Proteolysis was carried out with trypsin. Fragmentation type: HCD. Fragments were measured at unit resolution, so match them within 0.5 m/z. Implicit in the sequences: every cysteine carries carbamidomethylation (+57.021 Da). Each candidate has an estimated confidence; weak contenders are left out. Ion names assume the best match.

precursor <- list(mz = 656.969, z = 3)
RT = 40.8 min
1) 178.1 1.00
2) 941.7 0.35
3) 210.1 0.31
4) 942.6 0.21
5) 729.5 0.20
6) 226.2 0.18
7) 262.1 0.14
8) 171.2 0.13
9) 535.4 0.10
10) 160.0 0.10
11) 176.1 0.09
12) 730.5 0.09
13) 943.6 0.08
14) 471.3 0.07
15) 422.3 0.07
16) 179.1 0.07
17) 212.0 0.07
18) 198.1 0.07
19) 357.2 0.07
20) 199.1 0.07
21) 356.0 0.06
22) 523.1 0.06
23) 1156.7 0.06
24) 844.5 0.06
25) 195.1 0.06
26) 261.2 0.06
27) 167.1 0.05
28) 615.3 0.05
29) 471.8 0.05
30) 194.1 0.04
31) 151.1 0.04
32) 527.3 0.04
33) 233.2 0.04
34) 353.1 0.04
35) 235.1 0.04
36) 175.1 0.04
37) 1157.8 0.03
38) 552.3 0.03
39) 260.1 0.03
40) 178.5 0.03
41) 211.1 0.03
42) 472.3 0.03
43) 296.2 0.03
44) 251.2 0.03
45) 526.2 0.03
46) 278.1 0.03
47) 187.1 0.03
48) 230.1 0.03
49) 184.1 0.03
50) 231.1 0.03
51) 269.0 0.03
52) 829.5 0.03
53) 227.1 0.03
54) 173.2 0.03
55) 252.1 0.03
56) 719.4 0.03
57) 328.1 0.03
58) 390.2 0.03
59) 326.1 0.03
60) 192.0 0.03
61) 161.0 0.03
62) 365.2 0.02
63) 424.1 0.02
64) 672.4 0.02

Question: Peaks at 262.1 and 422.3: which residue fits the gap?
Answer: Between the peaks lies a gap of 160.2, matching cysteine (C) with carbamidomethylation, for which the residue mass is 160.0.

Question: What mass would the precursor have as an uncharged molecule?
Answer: The neutral mass is 1967.885 Da, from (m/z − 1.00728) × 3.

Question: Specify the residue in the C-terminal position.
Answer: It is arginine (R).

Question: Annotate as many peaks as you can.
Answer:
- a2, 171.2
- y2, 262.1
- b3, 296.2
- y3, 422.3
- y4, 535.4
- y5, 672.4
- y6, 729.5
- y6 13C, 730.5
- y7, 844.5
- y8, 941.7
- y8 13C, 942.6
- y10, 1156.7
- y10 13C, 1157.8

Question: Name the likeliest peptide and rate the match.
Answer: VVPQMEESQPDGHLCSR
Posterior probability: 99%

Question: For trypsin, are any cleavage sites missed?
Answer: None.

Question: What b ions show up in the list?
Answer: b3.

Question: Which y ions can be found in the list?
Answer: y2, y3, y4, y5, y6, y7, y8 and y10.